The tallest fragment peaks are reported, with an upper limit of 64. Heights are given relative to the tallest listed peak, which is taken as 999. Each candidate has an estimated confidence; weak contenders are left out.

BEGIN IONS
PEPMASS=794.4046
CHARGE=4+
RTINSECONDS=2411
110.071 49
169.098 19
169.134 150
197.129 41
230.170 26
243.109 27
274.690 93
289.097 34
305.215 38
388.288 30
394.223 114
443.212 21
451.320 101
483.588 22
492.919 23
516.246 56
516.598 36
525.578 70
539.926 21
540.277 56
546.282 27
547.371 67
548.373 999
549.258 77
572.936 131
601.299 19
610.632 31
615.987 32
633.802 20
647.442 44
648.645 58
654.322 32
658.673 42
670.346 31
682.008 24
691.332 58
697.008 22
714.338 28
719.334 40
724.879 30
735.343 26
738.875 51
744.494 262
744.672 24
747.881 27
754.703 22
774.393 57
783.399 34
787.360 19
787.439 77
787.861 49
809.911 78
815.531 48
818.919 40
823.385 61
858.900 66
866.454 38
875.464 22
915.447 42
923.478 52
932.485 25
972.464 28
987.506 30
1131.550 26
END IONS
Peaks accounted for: 451.320 is y(1), 548.373 is y(2), 274.690 is y(2)++, 647.442 is y(3), 744.494 is y(4), 815.531 is y(5), 443.212 is b(4)++, 633.802 is b(7)++, 719.334 is b(9)++, 787.861 is b(10)++, 525.578 is b(10)+++, 823.385 is b(11)++, 549.258 is b(11)+++, 858.900 is b(12)++, 572.936 is b(12)+++, 915.447 is b(13)++, 610.632 is b(13)+++, 972.464 is b(14)++, 648.645 is b(14)+++, 691.332 is b(15)+++, 744.672 is b(16)+++, 787.360 is b(17)+++, 787.439 is b(4)-H3PO4, 394.223 is b(4)-H3PO4++, 670.346 is b(9)-H3PO4++, 738.875 is b(10)-H3PO4++, 774.393 is b(11)-H3PO4++, 809.911 is b(12)-H3PO4++, 866.454 is b(13)-H3PO4++, 923.478 is b(14)-H3PO4++, 987.506 is b(15)-H3PO4++, 1131.550 is b(17)-H3PO4++, 169.098 is int. AP, 169.134 is int. PV-CO, 197.129 is int. PV, 243.109 is int. NQ, 289.097 is int. QC(+57.02), 110.071 is imm(H), 305.215 is intact tag
Best hit: (+304.21)-ERQS(+79.97)PFHGNHAAINQC(+57.02)QAPVPK(+304.21), confident, 99%
Error: +1.7 ppm
Share of listed intensity explained: 80%
Cleavages seen: 15 of 21
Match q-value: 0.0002
Taxon: Homo sapiens
Observed mass: 3173.589 Da
Order not fixed by the main ion series: E1-S4, P5-H7, G8-N9

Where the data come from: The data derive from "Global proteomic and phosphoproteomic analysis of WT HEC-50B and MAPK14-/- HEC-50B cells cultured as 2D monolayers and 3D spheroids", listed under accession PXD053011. The sample was obtained from Homo sapiens. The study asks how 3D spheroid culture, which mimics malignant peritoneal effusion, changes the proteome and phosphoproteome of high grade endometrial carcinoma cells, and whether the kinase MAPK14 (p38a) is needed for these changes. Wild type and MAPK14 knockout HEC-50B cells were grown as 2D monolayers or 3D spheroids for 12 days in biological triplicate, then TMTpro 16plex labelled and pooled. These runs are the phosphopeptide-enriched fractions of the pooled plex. Experimental condition: strain: HEC-50B; material: cells; time: 12 days culture; extract: phosphopeptides (Fe-NTA enrichment); mixed conditions: wild type and MAPK14 knockout, 2D monolayer and 3D spheroid; fraction: 4. The proteins were cleaved with trypsin. Spectra were recorded on Orbitrap Exploris 480 using HCD fragmentation.